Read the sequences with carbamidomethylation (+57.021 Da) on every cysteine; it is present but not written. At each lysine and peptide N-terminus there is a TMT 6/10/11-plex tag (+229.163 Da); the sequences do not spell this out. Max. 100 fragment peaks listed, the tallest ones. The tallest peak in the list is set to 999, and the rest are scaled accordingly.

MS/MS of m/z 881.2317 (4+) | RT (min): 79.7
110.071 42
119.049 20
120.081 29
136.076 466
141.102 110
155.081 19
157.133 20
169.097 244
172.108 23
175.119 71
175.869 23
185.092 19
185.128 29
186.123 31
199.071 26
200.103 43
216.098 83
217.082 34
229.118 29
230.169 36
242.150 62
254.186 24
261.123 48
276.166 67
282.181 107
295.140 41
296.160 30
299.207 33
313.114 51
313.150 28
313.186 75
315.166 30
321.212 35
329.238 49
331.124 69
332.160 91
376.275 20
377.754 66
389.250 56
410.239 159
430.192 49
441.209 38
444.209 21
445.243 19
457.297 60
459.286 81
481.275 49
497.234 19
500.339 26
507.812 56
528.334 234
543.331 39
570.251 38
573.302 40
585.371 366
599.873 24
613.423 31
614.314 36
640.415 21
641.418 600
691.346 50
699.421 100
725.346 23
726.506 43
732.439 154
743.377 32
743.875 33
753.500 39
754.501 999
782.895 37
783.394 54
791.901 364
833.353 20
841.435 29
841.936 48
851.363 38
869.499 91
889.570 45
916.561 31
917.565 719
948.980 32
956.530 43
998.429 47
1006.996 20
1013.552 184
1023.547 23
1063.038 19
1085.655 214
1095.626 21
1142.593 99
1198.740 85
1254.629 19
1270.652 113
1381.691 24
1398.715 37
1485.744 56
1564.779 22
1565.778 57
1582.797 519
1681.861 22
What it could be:
  VQALIYPALQALDTNVPSQQEGSHFPVLTR (0.99)
Mods: only the fixed ones | Elemental formula: C156[13C]4H254N41[15N]O47 | Monoisotopic mass: 3520.8881 Da | Precursor error: +2.7 ppm | Share of listed intensity explained: 89% | Backbone bonds with an ion: 24 of 29 | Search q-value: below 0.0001 | Protein: Arylacetamide deacetylase (Aadac, Q99PG0) | Location: 213-242 | Protein's organism: Mus musculus | Observed mass: 3520.898 Da
Fragment ions:
110.071: immonium H
120.081: immonium F
136.076: immonium Y
141.102: int PA-CO
157.133: int AL-CO
169.097: int PA
172.108: int QA-CO
175.119: y1
185.092: int PS
185.128: int AL
186.123: y3-H2O(2+)
199.071: int DT-H2O
200.103: int QA
216.098: int TN
217.082: int DT
229.118: int LD
230.169: tag ion
242.150: int LQ
261.123: int YP
276.166: y2
282.181: int PAL
295.140: int PSQ-H2O
313.114: int DTN-H2O
313.150: int PSQ
313.186: int QAL
315.166: int TNV
329.238: b1
331.124: int DTN
332.160: int YPA
389.250: y3
410.239: int PALQ
430.192: int DTNV
441.209: int PSQQ
444.209: int LDTN
445.243: int IYPA
457.297: b2
481.275: int PALQA
500.339: a3
528.334: b3
570.251: int PSQQE
585.371: y5
613.423: a4
641.418: b4
691.346: y12-NH3(2+)
726.506: a5
732.439: y6
743.377: y13(2+)
743.875: y13(2+) M+1
754.501: b5
782.895: y14-H2O(2+)
783.394: y14-NH3(2+)
791.901: y14(2+)
841.435: y15(2+)
841.936: y15(2+) M+1
869.499: y7
889.570: a6
917.565: b6
948.980: y17(2+)
956.530: y8
1013.552: y9
1063.038: y19(2+)
1085.655: b8
1142.593: y10
1198.740: b9
1270.652: y11
1381.691: y12-NH3
1398.715: y12
1485.744: y13
1564.779: y14-H2O
1565.778: y14-NH3
1582.797: y14
1681.861: y15

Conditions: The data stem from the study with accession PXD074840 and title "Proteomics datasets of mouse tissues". Taxonomy: Mus musculus. The proteins had been digested by trypsin. These are HCD spectra acquired on Orbitrap Exploris 240.